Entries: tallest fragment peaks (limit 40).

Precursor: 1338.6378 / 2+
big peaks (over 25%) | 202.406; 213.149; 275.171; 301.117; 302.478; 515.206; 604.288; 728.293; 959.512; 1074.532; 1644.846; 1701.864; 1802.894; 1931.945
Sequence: NGEVDMVETGSQELIDQVKDVDGAK
Match confidence: 90%
Modifications: none
Molecular formula: C110H182N30O45S
Precursor error: +0.5 ppm
Matched intensity: 84%
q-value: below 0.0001
Matched peaks: y3 275.171, y6 604.288, y9 959.512, y10 1074.532, y15 1644.846, y16 1701.864, y17 1802.894, y18 1931.945, b3 301.117, b5 515.206, b7-NH3 728.293

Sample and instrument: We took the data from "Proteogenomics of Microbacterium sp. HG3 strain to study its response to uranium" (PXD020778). The origin of the sample is Microbacterium sp. Sample conditions: strain: HG3. Digestion of the proteins employed trypsin. The instrument in this experiment was Q Exactive HF.